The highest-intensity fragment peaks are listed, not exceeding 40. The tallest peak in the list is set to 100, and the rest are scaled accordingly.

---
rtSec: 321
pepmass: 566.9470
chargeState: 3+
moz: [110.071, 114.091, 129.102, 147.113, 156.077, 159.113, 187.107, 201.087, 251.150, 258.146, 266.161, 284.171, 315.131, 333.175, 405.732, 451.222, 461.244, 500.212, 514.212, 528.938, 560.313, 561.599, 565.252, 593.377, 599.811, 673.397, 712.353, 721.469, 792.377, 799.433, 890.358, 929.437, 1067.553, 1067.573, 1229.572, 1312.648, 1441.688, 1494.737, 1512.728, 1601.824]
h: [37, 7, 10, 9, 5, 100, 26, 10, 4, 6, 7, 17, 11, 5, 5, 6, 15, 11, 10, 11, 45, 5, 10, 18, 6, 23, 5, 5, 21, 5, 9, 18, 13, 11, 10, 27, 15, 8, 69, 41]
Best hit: SVAENMGC[Carbamidomethyl]EKPVIHK
Certainty: 99%
Chemical formula: C71H119N21O23S2
Theoretical neutral mass: 1697.8229 Da
Mass error: -2.2 ppm
Intensity explained: 58%
Cleavages seen: 9 of 14
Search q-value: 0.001
Measured neutral mass: 1697.819 Da
Order not shown by the fragments: S1-V2, G7-E9, P11-I13
Identified fragments: 110.07: immonium H, 129.10: y(1)-H2O, 147.11: y(1), 159.11: a(2), 187.11: b(2), 201.09: internal AE, 251.15: internal IH, 258.15: b(3), 266.16: y(2)-H2O, 284.17: y(2), 315.13: internal AEN, 593.38: y(5), 599.81: y(10)^2+, 721.47: y(6), 1067.57: y(9), 1312.65: y(11), 1441.69: y(12), 1512.73: y(13)

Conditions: The protein sample was treated with trypsin for digestion. MS used: Orbitrap Fusion Lumos.